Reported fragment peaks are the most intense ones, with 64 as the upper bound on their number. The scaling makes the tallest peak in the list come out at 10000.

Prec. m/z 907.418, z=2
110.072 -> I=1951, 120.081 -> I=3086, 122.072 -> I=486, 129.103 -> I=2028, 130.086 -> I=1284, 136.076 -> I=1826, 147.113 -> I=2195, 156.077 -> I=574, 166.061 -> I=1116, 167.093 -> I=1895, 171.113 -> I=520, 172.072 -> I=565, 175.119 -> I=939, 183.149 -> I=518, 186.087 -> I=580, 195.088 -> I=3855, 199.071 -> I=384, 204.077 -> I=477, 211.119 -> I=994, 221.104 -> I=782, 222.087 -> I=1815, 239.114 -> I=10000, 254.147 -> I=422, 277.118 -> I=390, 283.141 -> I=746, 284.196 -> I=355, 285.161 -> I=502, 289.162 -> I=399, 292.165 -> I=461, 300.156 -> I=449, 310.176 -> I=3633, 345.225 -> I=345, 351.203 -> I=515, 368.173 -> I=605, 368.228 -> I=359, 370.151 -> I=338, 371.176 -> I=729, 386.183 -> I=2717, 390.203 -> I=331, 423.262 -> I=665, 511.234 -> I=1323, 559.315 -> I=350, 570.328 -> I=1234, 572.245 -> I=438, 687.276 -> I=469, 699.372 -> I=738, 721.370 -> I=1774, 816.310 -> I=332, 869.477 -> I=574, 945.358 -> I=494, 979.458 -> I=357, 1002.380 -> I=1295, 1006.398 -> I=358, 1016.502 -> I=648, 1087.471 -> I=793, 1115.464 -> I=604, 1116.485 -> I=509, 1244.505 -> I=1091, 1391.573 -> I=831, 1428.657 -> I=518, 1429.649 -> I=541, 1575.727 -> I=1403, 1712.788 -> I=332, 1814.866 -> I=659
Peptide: THFGEDEEGIEFIYK
Confidence in the match: secure
Mods: none
Chemical formula: C83H116N18O28
Calculated monoisotopic mass: 1812.8206 Da
Explained intensity: 66%
Bond coverage: 13 of 14
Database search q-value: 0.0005
Precursor neutral mass: 1812.821 Da
Residues the ladder does not order: G4-E5
Peak annotations: 147.113 y1; 310.176 y2; 423.262 y3; 570.328 y4; 699.372 y5; 869.477 y7; 1428.657 y12; 1575.727 y13; 1712.788 y14; 239.114 b2; 386.183 b3; 572.245 b5; 687.276 b6; 816.310 b7; 945.358 b8; 1002.380 b9; 1115.464 b10; 1244.505 b11; 1391.573 b12; 129.103 y1-H2O; 130.086 y1-NH3; 292.165 y2-H2O; 221.104 b2-H2O; 368.173 b3-H2O; 211.119 a2; 1087.471 a10; 171.113 int(GI); 277.118 int(EF); 300.156 int(EGI); 390.203 int(IEF); 110.072 Imm-H; 120.081 Imm-F; 136.076 Imm-Y; 1429.649 y12 M+1

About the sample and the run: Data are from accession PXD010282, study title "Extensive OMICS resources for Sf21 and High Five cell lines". The study's record names Spodoptera frugiperda and Trichoplusia ni. The sample: strain: Sf21; material: cells; extract: tryptic peptides, high pH reversed-phase prefractionated; method: MaxQuant Andromeda peak list, HCD FTMS. For digestion, trypsin was used. The peak lists were processed by MaxQuant, which moves fragments of known charge to their 1+ m/z.